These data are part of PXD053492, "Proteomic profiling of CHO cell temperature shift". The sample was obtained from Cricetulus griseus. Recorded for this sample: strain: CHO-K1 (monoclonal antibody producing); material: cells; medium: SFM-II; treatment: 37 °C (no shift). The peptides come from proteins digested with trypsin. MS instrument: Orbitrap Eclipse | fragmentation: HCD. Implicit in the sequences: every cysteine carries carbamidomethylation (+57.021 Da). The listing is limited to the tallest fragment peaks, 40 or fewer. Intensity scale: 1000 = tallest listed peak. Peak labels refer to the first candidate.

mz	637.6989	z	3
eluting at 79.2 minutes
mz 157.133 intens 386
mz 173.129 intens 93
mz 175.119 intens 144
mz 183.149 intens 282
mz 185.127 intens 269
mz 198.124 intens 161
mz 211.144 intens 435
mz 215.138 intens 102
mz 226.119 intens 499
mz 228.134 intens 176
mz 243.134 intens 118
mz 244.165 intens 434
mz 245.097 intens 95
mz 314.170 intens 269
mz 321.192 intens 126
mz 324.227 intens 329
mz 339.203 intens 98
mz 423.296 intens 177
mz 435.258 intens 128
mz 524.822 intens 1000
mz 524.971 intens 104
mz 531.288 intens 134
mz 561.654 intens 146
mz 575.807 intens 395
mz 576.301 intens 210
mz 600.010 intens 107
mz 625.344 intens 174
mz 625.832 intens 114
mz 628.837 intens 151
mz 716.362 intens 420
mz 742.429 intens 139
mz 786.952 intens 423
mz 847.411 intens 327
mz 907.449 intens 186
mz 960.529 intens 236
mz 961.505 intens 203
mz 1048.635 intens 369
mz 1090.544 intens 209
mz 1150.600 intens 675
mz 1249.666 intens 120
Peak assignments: 244.165 = y2, 1150.600 = y10, 575.807 = y10 2+, 1249.666 = y11, 625.344 = y11 2+, 786.952 = y14 2+, 524.971 = y14 3+, 600.010 = y16 3+, 211.144 = b2, 339.203 = b3, 321.192 = b3-H2O, 183.149 = a2, 324.227 = int(PLI), 423.296 = int(PLIV)
Candidate sequences:
#1 LPQPLIVPQCHTVLAPK: 90%
PTMs: only the fixed ones | Matched intensity: 38% | Observed mass: 1910.075 Da | Residues whose order the peaks leave open: P4-I6, P8-A15, P16-K17